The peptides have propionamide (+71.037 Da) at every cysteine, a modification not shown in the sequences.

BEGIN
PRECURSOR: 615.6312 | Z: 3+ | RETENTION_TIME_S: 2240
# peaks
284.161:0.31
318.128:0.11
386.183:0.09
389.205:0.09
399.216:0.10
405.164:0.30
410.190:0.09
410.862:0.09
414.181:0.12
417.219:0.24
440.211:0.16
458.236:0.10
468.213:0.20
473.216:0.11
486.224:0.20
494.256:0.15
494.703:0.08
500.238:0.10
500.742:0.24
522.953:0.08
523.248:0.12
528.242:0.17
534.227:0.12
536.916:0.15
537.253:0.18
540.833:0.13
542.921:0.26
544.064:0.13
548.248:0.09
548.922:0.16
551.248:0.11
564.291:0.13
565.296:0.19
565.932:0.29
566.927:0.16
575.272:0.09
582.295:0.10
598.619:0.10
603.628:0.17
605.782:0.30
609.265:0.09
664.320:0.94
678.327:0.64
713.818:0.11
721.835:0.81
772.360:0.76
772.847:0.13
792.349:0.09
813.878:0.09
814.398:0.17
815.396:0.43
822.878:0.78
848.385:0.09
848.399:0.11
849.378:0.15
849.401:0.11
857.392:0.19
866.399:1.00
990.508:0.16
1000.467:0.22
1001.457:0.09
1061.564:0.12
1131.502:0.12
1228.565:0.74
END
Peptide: ISTTDVPMGQHNFQNR - 99%
Modifications: none; Monoisotopic mass: 1843.8635 Da; Precursor error: +4.5 ppm; Share of listed intensity explained: 60%; Cleavages seen: 12 of 15; Source protein: Adenylate cyclase type 2 (ADCY2, Q08462); Neutral mass: 1843.872 Da; Residues whose order the peaks leave open: G9-Q10, Q14-R16
Matched peaks:
y3	417.22
y4	564.29
y5	678.33
y6	815.40
y8	1000.47
y8^2	500.74
y9	1131.50
y10	1228.57
y11^2	664.32
y12^2	721.84
y13^2	772.36
y14^2	822.88
y14^3	548.92
y15^2	866.40
y14-H2O^2	813.88
y15-H2O^2	857.39
b3-H2O	284.16
b5-H2O	500.24
b11-H2O^2	575.27
int(TTD)	318.13
int(STTD)	405.16
int(PMGQ)	414.18

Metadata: Biological source: Homo sapiens. Sample conditions: material: cerebral cortex; clinical group: chronic traumatic encephalopathy; extract: sarkosyl-insoluble fraction. Protein cleavage by trypsin. Spectra were acquired on timsTOF Pro.